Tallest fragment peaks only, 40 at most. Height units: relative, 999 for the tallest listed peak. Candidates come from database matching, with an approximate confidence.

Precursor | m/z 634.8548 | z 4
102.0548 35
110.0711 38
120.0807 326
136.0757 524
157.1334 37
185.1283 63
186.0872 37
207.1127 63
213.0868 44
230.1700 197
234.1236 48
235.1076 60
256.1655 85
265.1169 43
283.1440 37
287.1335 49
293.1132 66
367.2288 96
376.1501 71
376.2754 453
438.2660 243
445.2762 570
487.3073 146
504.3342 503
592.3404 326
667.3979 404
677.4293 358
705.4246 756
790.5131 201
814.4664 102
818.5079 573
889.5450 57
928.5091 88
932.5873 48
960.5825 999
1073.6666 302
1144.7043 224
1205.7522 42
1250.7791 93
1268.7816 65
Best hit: [+229.1629]-HAPGLIAALAYETANFYQK[+229.1629] (0.99)
PTMs: a TMT 6/10/11-plex tag on the N-terminus and a TMT 6/10/11-plex tag on K19
Calculated mass: 2535.3891 Da
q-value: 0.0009
Assignments:
102.0548 35 immonium E
110.0711 38 immonium H
120.0807 326 immonium F
136.0757 524 immonium Y
157.1334 37 internal-IA-CO
185.1283 63 internal-IA
186.0872 37 internal-AN
207.1127 63 internal-AY-CO
213.0868 44 unknown
230.1700 197 whole tag
234.1236 48 unknown
235.1076 60 internal-AY
256.1655 85 internal-IAA
265.1169 43 internal-YE-CO
283.1440 37 unknown
287.1335 49 internal-TAN
293.1132 66 internal-YE
367.2288 96 b1
376.1501 71 unknown
376.2754 453 y1
438.2660 243 b2
445.2762 570 b7^2+
487.3073 146 y2-NH3
504.3342 503 y2
592.3404 326 b4
667.3979 404 y3
677.4293 358 a5
705.4246 756 b5
790.5131 201 a6
814.4664 102 y4
818.5079 573 b6
889.5450 57 b7
928.5091 88 y5
932.5873 48 a8
960.5825 999 b8
1073.6666 302 b9
1144.7043 224 b10
1205.7522 42 unknown
1250.7791 93 unknown
1268.7816 65 unknown

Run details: Biological source: Homo sapiens. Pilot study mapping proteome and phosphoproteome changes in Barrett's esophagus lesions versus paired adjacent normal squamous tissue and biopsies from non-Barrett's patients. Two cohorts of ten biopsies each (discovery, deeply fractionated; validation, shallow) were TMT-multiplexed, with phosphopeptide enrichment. Conditions of this sample: material: esophageal biopsy; multiplexed: Barrett's esophagus, paired adjacent normal and non-Barrett's control biopsies. Proteins were subjected to digestion with trypsin. Data acquired on Q Exactive HF-X. Peaks come from MaxQuant's processed lists, in which most multiply charged fragments are given as 1+.